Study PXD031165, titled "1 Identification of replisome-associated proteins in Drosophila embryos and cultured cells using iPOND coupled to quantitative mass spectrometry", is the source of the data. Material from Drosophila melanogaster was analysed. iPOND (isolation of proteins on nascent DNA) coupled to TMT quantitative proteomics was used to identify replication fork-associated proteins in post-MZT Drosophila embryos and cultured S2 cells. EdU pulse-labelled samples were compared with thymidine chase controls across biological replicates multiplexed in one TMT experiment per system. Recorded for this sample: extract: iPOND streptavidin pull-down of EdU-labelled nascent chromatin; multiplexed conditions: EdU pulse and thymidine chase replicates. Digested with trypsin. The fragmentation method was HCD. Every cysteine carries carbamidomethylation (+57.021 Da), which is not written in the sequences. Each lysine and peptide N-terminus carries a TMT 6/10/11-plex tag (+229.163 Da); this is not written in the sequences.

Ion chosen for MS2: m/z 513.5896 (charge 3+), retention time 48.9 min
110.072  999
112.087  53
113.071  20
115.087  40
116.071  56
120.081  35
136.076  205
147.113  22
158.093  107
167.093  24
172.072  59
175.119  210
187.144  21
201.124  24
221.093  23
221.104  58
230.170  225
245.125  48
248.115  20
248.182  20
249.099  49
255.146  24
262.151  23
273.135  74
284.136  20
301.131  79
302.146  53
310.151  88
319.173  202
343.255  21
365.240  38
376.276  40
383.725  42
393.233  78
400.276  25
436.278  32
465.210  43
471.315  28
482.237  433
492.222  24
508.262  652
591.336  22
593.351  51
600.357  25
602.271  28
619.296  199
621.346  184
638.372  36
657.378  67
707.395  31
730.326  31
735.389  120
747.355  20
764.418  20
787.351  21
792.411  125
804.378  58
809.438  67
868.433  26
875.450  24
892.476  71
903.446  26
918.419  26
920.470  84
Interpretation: YDLNGQHYGSR
Confidence in the match: 0.99
Modifications: only the fixed ones | Theoretical neutral mass: 1537.7476 Da | Error: -0.4 ppm | Explained intensity: 84% | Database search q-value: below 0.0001 | Observed mass: 1537.747 Da
Identified fragments:
- 110.072: Imm-H
- 112.087: Imm-R-NH3
- 136.076: Imm-Y
- 158.093: y1-NH3
- 172.072: internal NG
- 175.119: y1
- 221.093: internal YG
- 230.170: intact tag
- 245.125: y2-NH3
- 262.151: y2
- 273.135: internal HY-CO
- 301.131: internal HY
- 302.146: y3-NH3
- 310.151: y5++
- 319.173: y3
- 365.240: a1
- 393.233: b1
- 465.210: y4-NH3
- 482.237: y4
- 508.262: b2
- 593.351: a3
- 602.271: y5-NH3
- 619.296: y5
- 621.346: b3
- 707.395: a4
- 730.326: y6-NH3
- 735.389: b4
- 747.355: y6
- 764.418: a5
- 787.351: y7-NH3
- 792.411: b5
- 804.378: y7
- 892.476: a6
- 903.446: b6-NH3
- 918.419: y8
- 920.470: b6